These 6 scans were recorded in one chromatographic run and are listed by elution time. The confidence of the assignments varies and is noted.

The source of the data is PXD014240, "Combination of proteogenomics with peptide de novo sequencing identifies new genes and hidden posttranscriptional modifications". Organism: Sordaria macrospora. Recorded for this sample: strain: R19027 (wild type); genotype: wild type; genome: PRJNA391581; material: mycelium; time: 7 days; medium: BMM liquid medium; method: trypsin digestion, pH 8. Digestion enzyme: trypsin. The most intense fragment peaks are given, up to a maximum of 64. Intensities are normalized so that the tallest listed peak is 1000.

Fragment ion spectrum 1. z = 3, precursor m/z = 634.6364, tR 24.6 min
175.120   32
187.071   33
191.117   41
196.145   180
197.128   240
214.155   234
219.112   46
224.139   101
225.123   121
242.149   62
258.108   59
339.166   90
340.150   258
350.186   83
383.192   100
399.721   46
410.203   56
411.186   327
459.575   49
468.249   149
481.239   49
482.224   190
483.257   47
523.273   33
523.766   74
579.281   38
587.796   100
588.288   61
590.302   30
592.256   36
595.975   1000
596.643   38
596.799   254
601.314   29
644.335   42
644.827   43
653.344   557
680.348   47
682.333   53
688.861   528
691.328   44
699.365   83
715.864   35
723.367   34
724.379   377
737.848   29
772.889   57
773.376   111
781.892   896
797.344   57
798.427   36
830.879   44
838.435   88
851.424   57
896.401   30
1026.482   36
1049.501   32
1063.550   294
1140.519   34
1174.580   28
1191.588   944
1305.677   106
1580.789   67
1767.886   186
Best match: QLDAAIEQHVGGQRGS(ph)R
How sure: 90%
Next best: none found
What each peak is:
175.120   32 [y_1]
187.071   33 [internal DA]
191.117   41 [?]
196.145   180 [?]
197.128   240 [?]
214.155   234 [a_2]
219.112   46 [?]
224.139   101 [b_2-H2O]
225.123   121 [b_2-NH3]
242.149   62 [b_2]
258.108   59 [internal EQ]
339.166   90 [b_3-H2O]
340.150   258 [b_3-NH3]
350.186   83 [y_7-H3PO4++]
383.192   100 [?]
399.721   46 [y_8-H3PO4++]
410.203   56 [b_4-H2O]
411.186   327 [b_4-NH3]
459.575   49 [?]
468.249   149 [y_9-H3PO4++]
481.239   49 [b_5-H2O]
482.224   190 [b_5-NH3]
483.257   47 [?]
523.273   33 [?]
523.766   74 [?]
579.281   38 [?]
587.796   100 [?]
588.288   61 [?]
590.302   30 [?]
592.256   36 [?]
595.975   1000 [?]
596.643   38 [?]
596.799   254 [y_11-H3PO4++]
601.314   29 [?]
644.335   42 [?]
644.827   43 [?]
653.344   557 [y_12-H3PO4++]
680.348   47 [?]
682.333   53 [?]
688.861   528 [y_13-H3PO4++]
691.328   44 [?]
699.365   83 [y_7-H3PO4]
715.864   35 [?]
723.367   34 [b_7-H2O]
724.379   377 [y_14-H3PO4++]
737.848   29 [y_13++]
772.889   57 [?]
773.376   111 [y_14++]
781.892   896 [y_15-H3PO4++]
797.344   57 [y_7]
798.427   36 [y_8-H3PO4]
830.879   44 [y_15++]
838.435   88 [y_16-H3PO4++]
851.424   57 [b_8-H2O]
896.401   30 [y_8]
1026.482   36 [?]
1049.501   32 [?]
1063.550   294 [y_10-H3PO4]
1140.519   34 [?]
1174.580   28 [?]
1191.588   944 [?]
1305.677   106 [y_12-H3PO4]
1580.789   67 [?]
1767.886   186 [?]

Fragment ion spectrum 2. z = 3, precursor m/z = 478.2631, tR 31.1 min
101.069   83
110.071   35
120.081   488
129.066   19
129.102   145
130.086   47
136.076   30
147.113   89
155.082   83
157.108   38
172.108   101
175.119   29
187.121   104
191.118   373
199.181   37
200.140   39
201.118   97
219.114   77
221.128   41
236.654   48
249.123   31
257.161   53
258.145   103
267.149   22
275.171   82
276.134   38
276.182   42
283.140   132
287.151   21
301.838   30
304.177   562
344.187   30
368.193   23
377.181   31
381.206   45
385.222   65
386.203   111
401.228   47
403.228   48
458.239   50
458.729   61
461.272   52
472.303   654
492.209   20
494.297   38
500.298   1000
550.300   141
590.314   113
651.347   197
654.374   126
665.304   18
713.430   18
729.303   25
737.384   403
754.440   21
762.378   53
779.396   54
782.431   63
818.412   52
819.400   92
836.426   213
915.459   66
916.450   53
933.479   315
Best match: RFPVPGQTFQQK
How sure: 99%
Next best: none found
What each peak is:
101.069   83 [?]
110.071   35 [?]
120.081   488 [Imm-F]
129.066   19 [?]
129.102   145 [y_1-H2O]
130.086   47 [y_1-NH3]
136.076   30 [?]
147.113   89 [y_1]
155.082   83 [internal PG]
157.108   38 [?]
172.108   101 [?]
175.119   29 [?]
187.121   104 [?]
191.118   373 [?]
199.181   37 [?]
200.140   39 [?]
201.118   97 [b_3++]
219.114   77 [?]
221.128   41 [internal TF-CO]
236.654   48 [?]
249.123   31 [internal TF]
257.161   53 [y_2-H2O]
258.145   103 [y_2-NH3]
267.149   22 [?]
275.171   82 [y_2]
276.134   38 [internal FQ]
276.182   42 [a_2]
283.140   132 [internal PGQ]
287.151   21 [b_2-NH3]
301.838   30 [?]
304.177   562 [b_2]
344.187   30 [?]
368.193   23 [?]
377.181   31 [internal QTF]
381.206   45 [?]
385.222   65 [y_3-H2O]
386.203   111 [y_3-NH3]
401.228   47 [b_3]
403.228   48 [y_3]
458.239   50 [y_8-H2O++]
458.729   61 [y_8-NH3++]
461.272   52 [?]
472.303   654 [a_4]
492.209   20 [?]
494.297   38 [?]
500.298   1000 [b_4]
550.300   141 [y_4]
590.314   113 [?]
651.347   197 [y_5]
654.374   126 [b_6]
665.304   18 [?]
713.430   18 [?]
729.303   25 [?]
737.384   403 [?]
754.440   21 [a_7]
762.378   53 [y_6-NH3]
779.396   54 [?]
782.431   63 [b_7]
818.412   52 [y_7-H2O]
819.400   92 [y_7-NH3]
836.426   213 [y_7]
915.459   66 [?]
916.450   53 [y_8-NH3]
933.479   315 [y_8]

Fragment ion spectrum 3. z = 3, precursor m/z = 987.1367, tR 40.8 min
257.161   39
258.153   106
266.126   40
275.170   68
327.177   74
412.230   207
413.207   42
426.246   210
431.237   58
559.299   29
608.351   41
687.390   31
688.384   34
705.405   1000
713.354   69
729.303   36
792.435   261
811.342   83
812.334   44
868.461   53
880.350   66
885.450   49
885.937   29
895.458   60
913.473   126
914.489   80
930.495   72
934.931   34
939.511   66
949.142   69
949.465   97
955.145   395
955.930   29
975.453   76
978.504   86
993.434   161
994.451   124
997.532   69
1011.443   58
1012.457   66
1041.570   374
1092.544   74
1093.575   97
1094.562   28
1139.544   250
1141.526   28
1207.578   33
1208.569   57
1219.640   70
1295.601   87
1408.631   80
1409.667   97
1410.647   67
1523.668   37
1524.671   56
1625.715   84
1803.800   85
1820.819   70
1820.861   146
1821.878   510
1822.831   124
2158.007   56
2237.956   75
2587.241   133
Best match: RTS(ph)VSAESLKPVTDNSDNWSPPVHQK
How sure: 80%
Next best: RTSVS(ph)AESLKPVTDNSDNWSPPVHQK [10%]; RT(ph)SVSAESLKPVTDNSDNWSPPVHQK [5%]
The site of the modification is ambiguous.
What each peak is under the best match:
257.161   39 [y_2-H2O]
258.153   106 [b_2]
266.126   40 [internal HQ]
275.170   68 [y_2]
327.177   74 [b_3-H3PO4]
412.230   207 [y_3]
413.207   42 [?]
426.246   210 [b_4-H3PO4]
431.237   58 [internal PPVH]
559.299   29 [internal PPVHQ]
608.351   41 [y_5]
687.390   31 [?]
688.384   34 [y_6-NH3]
705.405   1000 [y_6]
713.354   69 [b_7-H3PO4]
729.303   36 [?]
792.435   261 [y_7]
811.342   83 [b_7]
812.334   44 [?]
868.461   53 [?]
880.350   66 [b_8-H2O]
885.450   49 [b_17-H3PO4++]
885.937   29 [?]
895.458   60 [?]
913.473   126 [b_9-H3PO4]
914.489   80 [?]
930.495   72 [?]
934.931   34 [?]
939.511   66 [?]
949.142   69 [?]
949.465   97 [?]
955.145   395 [?]
955.930   29 [?]
975.453   76 [?]
978.504   86 [y_8]
993.434   161 [b_9-H2O]
994.451   124 [?]
997.532   69 [?]
1011.443   58 [b_9]
1012.457   66 [?]
1041.570   374 [b_10-H3PO4]
1092.544   74 [y_9]
1093.575   97 [?]
1094.562   28 [?]
1139.544   250 [b_10]
1141.526   28 [?]
1207.578   33 [y_10]
1208.569   57 [?]
1219.640   70 [?]
1295.601   87 [?]
1408.631   80 [?]
1409.667   97 [?]
1410.647   67 [?]
1523.668   37 [y_13]
1524.671   56 [y_13 isotope]
1625.715   84 [?]
1803.800   85 [y_16-NH3]
1820.819   70 [?]
1820.861   146 [y_16]
1821.878   510 [?]
1822.831   124 [?]
2158.007   56 [?]
2237.956   75 [b_20-NH3]
2587.241   133 [b_24-H3PO4]

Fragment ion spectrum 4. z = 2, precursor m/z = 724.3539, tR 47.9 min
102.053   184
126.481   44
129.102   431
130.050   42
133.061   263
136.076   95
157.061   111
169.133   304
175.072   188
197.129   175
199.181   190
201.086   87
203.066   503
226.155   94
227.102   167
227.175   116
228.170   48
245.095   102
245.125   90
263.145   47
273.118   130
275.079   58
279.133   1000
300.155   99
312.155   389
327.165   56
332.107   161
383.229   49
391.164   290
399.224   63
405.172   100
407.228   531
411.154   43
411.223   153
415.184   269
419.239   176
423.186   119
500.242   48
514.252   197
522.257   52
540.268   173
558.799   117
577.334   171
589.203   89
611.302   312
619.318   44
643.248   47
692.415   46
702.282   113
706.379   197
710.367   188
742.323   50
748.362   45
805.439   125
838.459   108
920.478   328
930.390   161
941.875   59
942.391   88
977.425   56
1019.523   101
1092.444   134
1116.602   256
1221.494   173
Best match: SDEPVDVEAVKPY
How sure: 99%
Next best: none found
What each peak is:
102.053   184 [Imm-E]
126.481   44 [?]
129.102   431 [?]
130.050   42 [?]
133.061   263 [?]
136.076   95 [Imm-Y]
157.061   111 [?]
169.133   304 [?]
175.072   188 [a_2]
197.129   175 [?]
199.181   190 [?]
201.086   87 [?]
203.066   503 [b_2]
226.155   94 [?]
227.102   167 [?]
227.175   116 [?]
228.170   48 [?]
245.095   102 [?]
245.125   90 [?]
263.145   47 [?]
273.118   130 [?]
275.079   58 [?]
279.133   1000 [y_2]
300.155   99 [internal VEA]
312.155   389 [internal PVD]
327.165   56 [?]
332.107   161 [b_3]
383.229   49 [?]
391.164   290 [?]
399.224   63 [internal VEAV]
405.172   100 [?]
407.228   531 [y_3]
411.154   43 [b_4-H2O]
411.223   153 [internal PVDV]
415.184   269 [internal DVEA]
419.239   176 [?]
423.186   119 [?]
500.242   48 [?]
514.252   197 [?]
522.257   52 [?]
540.268   173 [internal PVDVE]
558.799   117 [y_10++]
577.334   171 [y_5]
589.203   89 [?]
611.302   312 [internal PVDVEA]
619.318   44 [?]
643.248   47 [b_6]
692.415   46 [?]
702.282   113 [?]
706.379   197 [y_6]
710.367   188 [?]
742.323   50 [b_7]
748.362   45 [?]
805.439   125 [y_7]
838.459   108 [?]
920.478   328 [y_8]
930.390   161 [?]
941.875   59 [?]
942.391   88 [b_9]
977.425   56 [?]
1019.523   101 [y_9]
1092.444   134 [?]
1116.602   256 [y_10]
1221.494   173 [?]

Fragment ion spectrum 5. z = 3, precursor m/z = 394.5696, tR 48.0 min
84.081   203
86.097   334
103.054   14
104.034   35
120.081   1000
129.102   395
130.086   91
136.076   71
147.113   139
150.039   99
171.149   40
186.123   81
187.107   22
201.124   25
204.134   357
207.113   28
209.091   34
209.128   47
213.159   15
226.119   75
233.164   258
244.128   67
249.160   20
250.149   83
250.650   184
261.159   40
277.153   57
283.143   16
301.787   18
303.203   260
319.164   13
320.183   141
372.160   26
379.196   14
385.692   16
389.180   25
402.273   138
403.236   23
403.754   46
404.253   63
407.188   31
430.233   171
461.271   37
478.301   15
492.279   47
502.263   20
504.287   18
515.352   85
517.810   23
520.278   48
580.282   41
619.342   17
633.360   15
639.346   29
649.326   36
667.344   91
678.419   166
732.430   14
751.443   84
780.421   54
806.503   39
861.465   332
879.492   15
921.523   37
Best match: FLDSLKAFIK
How sure: 98%
Next best: none found
What each peak is:
84.081   203 [Imm-K-NH3]
86.097   334 [Imm-L/I]
103.054   14 [?]
104.034   35 [?]
120.081   1000 [Imm-F]
129.102   395 [y_1-H2O]
130.086   91 [y_1-NH3]
136.076   71 [?]
147.113   139 [y_1]
150.039   99 [?]
171.149   40 [?]
186.123   81 [?]
187.107   22 [?]
201.124   25 [?]
204.134   357 [y_3++]
207.113   28 [?]
209.091   34 [?]
209.128   47 [?]
213.159   15 [?]
226.119   75 [?]
233.164   258 [a_2]
244.128   67 [?]
249.160   20 [?]
250.149   83 [?]
250.650   184 [?]
261.159   40 [b_2]
277.153   57 [?]
283.143   16 [?]
301.787   18 [?]
303.203   260 [?]
319.164   13 [?]
320.183   141 [?]
372.160   26 [?]
379.196   14 [?]
385.692   16 [?]
389.180   25 [?]
402.273   138 [?]
403.236   23 [?]
403.754   46 [y_7++]
404.253   63 [?]
407.188   31 [?]
430.233   171 [?]
461.271   37 [y_8++]
478.301   15 [y_4]
492.279   47 [?]
502.263   20 [?]
504.287   18 [?]
515.352   85 [?]
517.810   23 [y_9++]
520.278   48 [?]
580.282   41 [?]
619.342   17 [?]
633.360   15 [?]
639.346   29 [?]
649.326   36 [?]
667.344   91 [?]
678.419   166 [?]
732.430   14 [?]
751.443   84 [?]
780.421   54 [?]
806.503   39 [y_7]
861.465   332 [?]
879.492   15 [?]
921.523   37 [y_8]

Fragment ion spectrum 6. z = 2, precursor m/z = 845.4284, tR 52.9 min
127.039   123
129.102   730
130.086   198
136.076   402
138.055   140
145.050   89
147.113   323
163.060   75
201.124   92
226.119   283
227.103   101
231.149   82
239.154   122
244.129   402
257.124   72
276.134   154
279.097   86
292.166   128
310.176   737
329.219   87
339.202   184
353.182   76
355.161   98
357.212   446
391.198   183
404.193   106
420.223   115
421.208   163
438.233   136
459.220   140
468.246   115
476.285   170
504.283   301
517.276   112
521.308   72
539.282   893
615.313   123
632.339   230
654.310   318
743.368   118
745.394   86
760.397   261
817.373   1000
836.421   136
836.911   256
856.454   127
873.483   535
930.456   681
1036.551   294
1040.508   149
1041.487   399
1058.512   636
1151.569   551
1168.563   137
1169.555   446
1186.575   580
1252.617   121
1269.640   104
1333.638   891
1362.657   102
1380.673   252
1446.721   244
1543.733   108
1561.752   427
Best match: KDIFQQIYDTQYK
How sure: 99%
Next best: none found
What each peak is:
127.039   123 [?]
129.102   730 [y_1-H2O]
130.086   198 [y_1-NH3]
136.076   402 [Imm-Y]
138.055   140 [?]
145.050   89 [?]
147.113   323 [y_1]
163.060   75 [?]
201.124   92 [?]
226.119   283 [b_2-H2O]
227.103   101 [b_2-NH3]
231.149   82 [?]
239.154   122 [?]
244.129   402 [b_2]
257.124   72 [internal QQ]
276.134   154 [internal FQ]
279.097   86 [internal YD]
292.166   128 [y_2-H2O]
310.176   737 [y_2]
329.219   87 [a_3]
339.202   184 [b_3-H2O]
353.182   76 [?]
355.161   98 [?]
357.212   446 [b_3]
391.198   183 [?]
404.193   106 [internal FQQ]
420.223   115 [y_3-H2O]
421.208   163 [y_3-NH3]
438.233   136 [y_3]
459.220   140 [?]
468.246   115 [?]
476.285   170 [a_4]
504.283   301 [b_4]
517.276   112 [internal IFQQ]
521.308   72 [?]
539.282   893 [y_4]
615.313   123 [b_5-NH3]
632.339   230 [b_5]
654.310   318 [y_5]
743.368   118 [b_6-NH3]
745.394   86 [?]
760.397   261 [b_6]
817.373   1000 [y_6]
836.421   136 [prec-H2O++]
836.911   256 [prec-NH3++]
856.454   127 [b_7-NH3]
873.483   535 [b_7]
930.456   681 [y_7]
1036.551   294 [b_8]
1040.508   149 [y_8-H2O]
1041.487   399 [y_8-NH3]
1058.512   636 [y_8]
1151.569   551 [b_9]
1168.563   137 [y_9-H2O]
1169.555   446 [y_9-NH3]
1186.575   580 [y_9]
1252.617   121 [b_10]
1269.640   104 [?]
1333.638   891 [y_10]
1362.657   102 [b_11-H2O]
1380.673   252 [b_11]
1446.721   244 [y_11]
1543.733   108 [b_12]
1561.752   427 [y_12]